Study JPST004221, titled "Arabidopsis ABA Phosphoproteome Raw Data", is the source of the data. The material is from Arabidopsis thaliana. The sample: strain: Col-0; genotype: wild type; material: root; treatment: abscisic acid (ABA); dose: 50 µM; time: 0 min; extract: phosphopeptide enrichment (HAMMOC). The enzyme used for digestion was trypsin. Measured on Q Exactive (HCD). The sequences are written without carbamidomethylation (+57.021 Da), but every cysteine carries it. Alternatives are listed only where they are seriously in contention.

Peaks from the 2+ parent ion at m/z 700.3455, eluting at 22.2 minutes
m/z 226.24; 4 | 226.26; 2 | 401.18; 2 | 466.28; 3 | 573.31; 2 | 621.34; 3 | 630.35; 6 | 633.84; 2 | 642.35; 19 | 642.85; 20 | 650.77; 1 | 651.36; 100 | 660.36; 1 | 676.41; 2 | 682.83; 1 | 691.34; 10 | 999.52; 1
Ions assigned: 401.18 [b3], 466.28 [y4], 651.36 [precursor-H3PO4(2+)], 676.41 [y6], 691.34 [precursor-H2O(2+)], 999.52 [y8]
Hits:
- ERDRS[+79.9663]PLPPPR | high
Chemical formula: C56H95N20O20P
Precursor error: -0.3 ppm
Intensity explained: 66%
Backbone bonds with an ion: 3 of 10
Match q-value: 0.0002